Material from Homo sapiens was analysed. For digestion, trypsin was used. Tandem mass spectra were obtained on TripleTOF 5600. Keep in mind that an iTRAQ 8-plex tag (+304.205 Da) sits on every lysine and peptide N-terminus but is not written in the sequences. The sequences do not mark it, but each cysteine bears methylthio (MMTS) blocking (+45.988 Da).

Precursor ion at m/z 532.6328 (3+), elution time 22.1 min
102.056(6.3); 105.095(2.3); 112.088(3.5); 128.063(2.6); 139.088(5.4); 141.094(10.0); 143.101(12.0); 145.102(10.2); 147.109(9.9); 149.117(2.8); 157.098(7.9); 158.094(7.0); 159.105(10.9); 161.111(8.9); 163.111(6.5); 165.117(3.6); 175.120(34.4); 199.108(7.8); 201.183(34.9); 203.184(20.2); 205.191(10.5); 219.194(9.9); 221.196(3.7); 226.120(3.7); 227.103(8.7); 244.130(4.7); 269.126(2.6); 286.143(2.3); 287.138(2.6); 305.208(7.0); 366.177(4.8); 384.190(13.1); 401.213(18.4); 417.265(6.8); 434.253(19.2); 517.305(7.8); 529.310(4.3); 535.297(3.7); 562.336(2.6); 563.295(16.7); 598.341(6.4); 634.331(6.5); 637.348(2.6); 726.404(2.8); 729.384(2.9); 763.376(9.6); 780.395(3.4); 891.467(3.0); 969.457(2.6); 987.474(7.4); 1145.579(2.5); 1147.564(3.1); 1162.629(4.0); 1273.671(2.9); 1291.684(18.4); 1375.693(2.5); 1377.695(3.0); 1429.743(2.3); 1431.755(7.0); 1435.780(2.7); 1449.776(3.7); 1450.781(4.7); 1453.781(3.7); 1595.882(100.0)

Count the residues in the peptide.
8 residues.

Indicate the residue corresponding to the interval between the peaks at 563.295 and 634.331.
Gap of 71.036 observed, consistent with residue mass 71.037 for alanine (A).

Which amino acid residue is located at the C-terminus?
Arginine (R).

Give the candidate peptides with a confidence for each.
EEAEKPER - 99%

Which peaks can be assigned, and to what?
102.056 E immonium; 112.088 R-NH3 immonium; 158.094 y1-NH3; 175.120 y1; 287.138 y2-NH3; 384.190 y3-NH3; 401.213 y3; 417.265 y4^2; 434.253 b1; 517.305 y6^2; 535.297 a2; 563.295 b2; 598.341 b5^2; 634.331 b3; 763.376 b4; 1162.629 y7; 1595.882 parent

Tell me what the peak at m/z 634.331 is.
That peak, m/z 634.331, is b3: the first 3 residues (EEA), charge 1+.

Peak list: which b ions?
b1, b2, b3, b4 and b5.